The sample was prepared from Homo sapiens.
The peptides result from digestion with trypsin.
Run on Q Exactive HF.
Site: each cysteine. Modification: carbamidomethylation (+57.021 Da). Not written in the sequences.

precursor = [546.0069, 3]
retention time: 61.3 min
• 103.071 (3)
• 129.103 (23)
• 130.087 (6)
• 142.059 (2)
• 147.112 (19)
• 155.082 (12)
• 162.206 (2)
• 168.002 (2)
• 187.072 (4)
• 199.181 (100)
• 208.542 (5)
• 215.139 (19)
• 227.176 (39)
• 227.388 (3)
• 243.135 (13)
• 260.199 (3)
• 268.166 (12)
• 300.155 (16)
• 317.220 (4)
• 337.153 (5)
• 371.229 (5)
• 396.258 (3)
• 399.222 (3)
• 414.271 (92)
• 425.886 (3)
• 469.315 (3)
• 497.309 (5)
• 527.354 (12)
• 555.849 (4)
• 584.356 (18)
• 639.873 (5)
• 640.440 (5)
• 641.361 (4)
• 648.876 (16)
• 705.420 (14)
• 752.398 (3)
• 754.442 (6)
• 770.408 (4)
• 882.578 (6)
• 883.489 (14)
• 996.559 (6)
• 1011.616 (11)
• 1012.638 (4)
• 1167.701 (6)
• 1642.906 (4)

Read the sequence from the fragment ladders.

The precursor's neutral mass is 1634.999 Da, given m/z 546.0069 and charge 3+.

Reading from the C-terminal end, the y series starts at water plus a proton (19.018):
y1 147.112: +128.094 = K
y2 260.199: +113.087 = L/I
y3 317.220: +57.021 = G
y4 414.271: +97.051 = P
y5 527.354: +113.083 = L/I
y6 640.440: +113.086 = L/I
y8 882.578: +242.138 = possibly E + L/I, or K + N
y9 1011.616: +129.038 = E
y ion 1167.701: +156.085 = possibly R, or G + V
MH+ exceeds the last y ion by 468.31, corresponding to residues not identified by this step

The b series goes from the N-terminus, and its starting value is a proton (1.007):
b2 227.176: +226.169 = tentatively L/I + L/I
b ion 754.442: +527.266 = residues not identified by this step

Between the cleavages of b 227.176 and y 1167.701, by the precursor mass: 242.14 = possibly E + L/I, or K + N

Sequence with mass gaps: [gap 226.169][gap 242.14][gap 156.085]E[gap 242.138]LLPGLK. Any L could be I.

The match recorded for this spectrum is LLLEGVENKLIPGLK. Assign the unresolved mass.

226.169 Da is LL, whose residues add up to 226.168.
242.14 Da is LE, whose residues add up to 242.127.
156.085 Da is GV, whose residues add up to 156.090.
242.138 Da is NK, whose residues add up to 242.138.
Whole peptide: calculated 1634.997 Da, measured 1634.999.

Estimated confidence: 99%
Fragment annotation: {"129.10": "y1-H2O", "130.09": "y1-NH3", "147.11": "y1", "155.08": "int. PG", "187.07": "int. EG", "199.18": "a2", "215.14": "int. LE-CO", "227.18": "b2", "243.14": "int. LE", "260.20": "y2", "268.17": "int. IPG", "300.16": "int. LEG", "317.22": "y3", "396.26": "y4-H2O", "399.22": "int. LEGV", "414.27": "y4", "469.32": "int. NKLI", "497.31": "y9-H2O 2+", "527.35": "y5", "555.85": "y10 2+", "584.36": "y11 2+", "639.87": "y12-H2O 2+", "640.44": "y6", "648.88": "y12 2+", "705.42": "y13 2+", "754.44": "b7", "882.58": "y8", "996.56": "b9", "1011.62": "y9", "1167.70": "y11"}